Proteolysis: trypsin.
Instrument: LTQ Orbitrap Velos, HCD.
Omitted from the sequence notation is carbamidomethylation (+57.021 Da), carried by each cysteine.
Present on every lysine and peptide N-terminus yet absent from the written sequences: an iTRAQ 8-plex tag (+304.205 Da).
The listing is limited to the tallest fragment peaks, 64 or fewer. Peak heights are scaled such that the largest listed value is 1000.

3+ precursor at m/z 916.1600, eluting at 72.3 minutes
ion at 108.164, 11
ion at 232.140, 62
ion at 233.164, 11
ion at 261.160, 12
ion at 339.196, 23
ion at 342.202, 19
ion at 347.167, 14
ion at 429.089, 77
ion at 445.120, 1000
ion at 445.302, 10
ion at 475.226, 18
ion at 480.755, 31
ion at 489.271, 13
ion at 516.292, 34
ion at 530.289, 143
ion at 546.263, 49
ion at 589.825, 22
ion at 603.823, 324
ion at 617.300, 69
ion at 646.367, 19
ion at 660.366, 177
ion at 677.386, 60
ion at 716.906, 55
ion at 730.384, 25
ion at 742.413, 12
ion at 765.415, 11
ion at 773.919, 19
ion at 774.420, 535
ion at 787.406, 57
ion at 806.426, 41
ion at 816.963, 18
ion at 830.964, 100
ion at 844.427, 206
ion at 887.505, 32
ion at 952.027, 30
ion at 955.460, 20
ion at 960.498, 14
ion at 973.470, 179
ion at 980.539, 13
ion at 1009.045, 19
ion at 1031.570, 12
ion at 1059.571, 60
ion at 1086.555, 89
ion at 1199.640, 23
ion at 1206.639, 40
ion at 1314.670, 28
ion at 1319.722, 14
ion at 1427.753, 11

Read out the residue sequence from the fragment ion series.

The precursor ion (m/z 916.1600, charge 3+) has a neutral mass of 2745.458 Da.

For the y series, read from the C-terminus and start from water plus a proton (19.018):
y2 232.140: +213.122 = tentatively G + R, or N + V, order unknown
y3 347.167: +115.027 = D
y4 475.226: +128.059 = Q
y5 546.263: +71.037 = A
y6 617.300: +71.037 = A
y7 730.384: +113.084 = L/I
y8 787.406: +57.022 = G
y9 844.427: +57.021 = G
y10 973.470: +129.043 = E
y11 1086.555: +113.085 = L/I
y12 1199.640: +113.085 = L/I
y13 1314.670: +115.030 = D
y14 1427.753: +113.083 = L/I
Step from the last y ion to MH+: 1318.71 = an unresolved gap

The b series is read from the N-terminus and starts from a proton (1.007):
b? 677.386: +676.379 = tentatively W + W, after taking off the terminal +304.21
b? 806.426: +129.040 = E
b? 960.498: +154.072 = tentatively G + P, order unknown
b? 1059.571: +99.073 = V
b? 1206.639: +147.068 = F
b? 1319.722: +113.083 = L/I

Together the steps give <676.379>E<154.072>VFLLDLLEGGLAAQD<213.122>, with each open stretch written as its mass. L stands for leucine or isoleucine, which have the same mass.

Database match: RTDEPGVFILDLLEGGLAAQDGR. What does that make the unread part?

Gap 676.379 -> [iTRAQ8plex]-RTD (676.381)
Gap 154.072 -> PG (154.074)
Gap 213.122 -> GR (213.123)
Its calculated mass is 2745.460 Da, and the precursor gives 2745.458.

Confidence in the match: near certain
Identified fragments: [(232.140, "y(2)+"), (233.164, "int. FI-CO"), (261.160, "int. FI"), (339.196, "b(3)++"), (342.202, "int. ILD"), (347.167, "y(3)+"), (475.226, "y(4)+"), (480.755, "b(6)++"), (489.271, "int. FILD"), (530.289, "b(7)++"), (546.263, "y(5)+"), (603.823, "b(8)++"), (617.300, "y(6)+"), (660.366, "b(9)++"), (677.386, "b(3)+"), (716.906, "b(10)++"), (730.384, "y(7)+"), (765.415, "b(11)-H2O++"), (774.420, "b(11)++"), (787.406, "y(8)+"), (806.426, "b(4)+"), (830.964, "b(12)++"), (844.427, "y(9)+"), (887.505, "b(13)++"), (952.027, "b(14)++"), (955.460, "y(10)-H2O+"), (960.498, "b(6)+"), (973.470, "y(10)+"), (980.539, "b(15)++"), (1009.045, "b(16)++"), (1031.570, "a(7)+"), (1059.571, "b(7)+"), (1086.555, "y(11)+"), (1199.640, "y(12)+"), (1206.639, "b(8)+"), (1314.670, "y(13)+"), (1319.722, "b(9)+"), (1427.753, "y(14)+")]